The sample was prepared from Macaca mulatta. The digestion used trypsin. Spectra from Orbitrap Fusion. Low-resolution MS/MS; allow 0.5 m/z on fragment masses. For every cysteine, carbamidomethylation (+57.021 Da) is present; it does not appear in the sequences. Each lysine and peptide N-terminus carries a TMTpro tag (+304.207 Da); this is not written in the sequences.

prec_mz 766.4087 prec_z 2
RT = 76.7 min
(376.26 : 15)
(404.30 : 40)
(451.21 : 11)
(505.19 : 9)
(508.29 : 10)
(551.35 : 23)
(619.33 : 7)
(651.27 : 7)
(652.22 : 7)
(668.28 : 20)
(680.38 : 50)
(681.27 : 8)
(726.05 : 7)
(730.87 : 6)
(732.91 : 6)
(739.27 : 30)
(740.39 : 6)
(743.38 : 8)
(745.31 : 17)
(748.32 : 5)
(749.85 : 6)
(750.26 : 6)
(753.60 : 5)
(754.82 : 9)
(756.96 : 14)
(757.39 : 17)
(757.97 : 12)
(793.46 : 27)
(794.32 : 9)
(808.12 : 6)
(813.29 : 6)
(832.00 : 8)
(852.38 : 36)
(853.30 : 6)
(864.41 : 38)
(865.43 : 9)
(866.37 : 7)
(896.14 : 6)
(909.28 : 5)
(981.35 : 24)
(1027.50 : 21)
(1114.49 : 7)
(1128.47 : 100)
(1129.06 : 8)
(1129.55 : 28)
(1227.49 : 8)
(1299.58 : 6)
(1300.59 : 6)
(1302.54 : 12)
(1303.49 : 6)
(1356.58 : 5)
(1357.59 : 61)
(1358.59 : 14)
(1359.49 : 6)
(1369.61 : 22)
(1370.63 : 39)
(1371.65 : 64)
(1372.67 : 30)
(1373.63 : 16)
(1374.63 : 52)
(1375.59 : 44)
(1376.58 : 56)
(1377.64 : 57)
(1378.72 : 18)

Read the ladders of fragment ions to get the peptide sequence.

The precursor m/z of 766.4087 at charge 2+ translates to a neutral mass of 1530.803 Da.

From the C-terminus, the y series, with water plus one proton (19.018) as its origin:
y ion 505.19: +486.17 = an open gap
y ion 668.28: +163.09 = Y
y ion 739.27: +70.99 = A
y ion 852.38: +113.11 = L/I
y ion 981.35: +128.97 = E
y ion 1128.47: +147.12 = F
Going from the last y ion to the whole peptide (MH+): 403.34 = V with the terminal +304.21

b series, read from the N-terminus, beginning at a proton (1.007):
b1 404.30: +403.29 = V with the terminal +304.21
b2 551.35: +147.05 = F
b3 680.38: +129.03 = E
b4 793.46: +113.08 = L/I
b5 864.41: +70.95 = A
b6 1027.50: +163.09 = Y
b7 1114.49: +86.99 = S
b9 1357.59: +243.10 = possibly D + Q, or E + N, or G + W, or R + S
What remains between the final b ion and the whole peptide (MH+, less water)? 156.21 = R

That gives VFELAYS[gap 243.10]R; these steps do not settle the rest. Mass does not tell L from I, so L stands for either.

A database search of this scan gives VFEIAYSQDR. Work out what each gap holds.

243.10: QD, 243.086 by calculation
Whole peptide: calculated 1530.800 Da, measured 1530.803.

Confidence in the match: 99%
Labelled peaks: 1128.47 [y9] | 1357.59 [b9] | 680.38 [b3] | 404.30 [b1] | 864.41 [b5] | 852.38 [y7] | 739.27 [y6] | 793.46 [b4] | 981.35 [y8] | 551.35 [b2] | 1027.50 [b6] | 668.28 [y5] | 757.39 [precursor-H2O^2+] | 376.26 [a1] | 1358.59 [b9 M+1] | 505.19 [y4] | 865.43 [b5 M+1] | 794.32 [b4 M+1] | 681.27 [b3 M+1] | 652.22 [a3] | 651.27 [y5-NH3] | 1114.49 [b7] | 853.30 [y7 M+1] | 740.39 [y6 M+1]